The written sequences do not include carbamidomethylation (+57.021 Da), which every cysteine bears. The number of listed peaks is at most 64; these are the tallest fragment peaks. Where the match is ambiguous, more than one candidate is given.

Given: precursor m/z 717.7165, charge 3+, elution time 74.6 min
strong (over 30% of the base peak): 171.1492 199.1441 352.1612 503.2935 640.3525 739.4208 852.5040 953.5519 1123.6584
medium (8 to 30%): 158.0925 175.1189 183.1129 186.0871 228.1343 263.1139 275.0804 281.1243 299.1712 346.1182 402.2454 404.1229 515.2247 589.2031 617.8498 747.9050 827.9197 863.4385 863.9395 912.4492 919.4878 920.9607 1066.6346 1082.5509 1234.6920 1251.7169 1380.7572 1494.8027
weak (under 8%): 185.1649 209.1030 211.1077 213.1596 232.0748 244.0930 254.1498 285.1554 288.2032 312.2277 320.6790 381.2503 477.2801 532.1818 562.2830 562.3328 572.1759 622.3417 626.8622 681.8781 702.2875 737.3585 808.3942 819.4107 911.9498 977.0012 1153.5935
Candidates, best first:
1. VVINACNEQGITLVHTNLR (prob. 0.99)
Elemental formula: C91H155N29O29S
Cleavages seen: 17 of 18
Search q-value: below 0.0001
Protein match: Bifunctional purine biosynthesis protein ATIC (atic, A0A8C4HZM3)
Residues: 573-591
Observed mass: 2150.128 Da
Stretches of unproven order: none
Peak labels:
mz,ion
175.1189,y(1)
288.2032,y(2)
402.2454,y(3)
503.2935,y(4)
640.3525,y(5)
320.6790,y(5)++
739.4208,y(6)
852.5040,y(7)
953.5519,y(8)
477.2801,y(8)++
1066.6346,y(9)
1123.6584,y(10)
562.3328,y(10)++
1251.7169,y(11)
1380.7572,y(12)
1494.8027,y(13)
747.9050,y(13)++
827.9197,y(14)++
863.4385,y(15)++
977.0012,y(17)++
199.1441,b(2)
312.2277,b(3)
158.0925,y(1)-NH3
622.3417,y(5)-H2O
1234.6920,y(11)-NH3
617.8498,y(11)-NH3++
681.8781,y(12)-H2O++
819.4107,y(14)-NH3++
911.9498,y(16)-NH3++
171.1492,a(2)
185.1649,VI-CO internal
186.0871,NA internal
213.1596,VI internal
228.1343,IN internal
232.0748,AC internal
244.0930,NE internal
275.0804,CN internal
299.1712,INA internal
346.1182,NAC internal
404.1229,CNE internal
532.1818,CNEQ internal
863.9395,y(15)++ isotope
912.4492,y(16)-NH3++ isotope

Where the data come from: Taxonomy: Dicentrarchus labrax. The sample: material: liver; time: 85 days of feeding. The protease used was trypsin. The mass spectrometer used for acquisition was Q Exactive.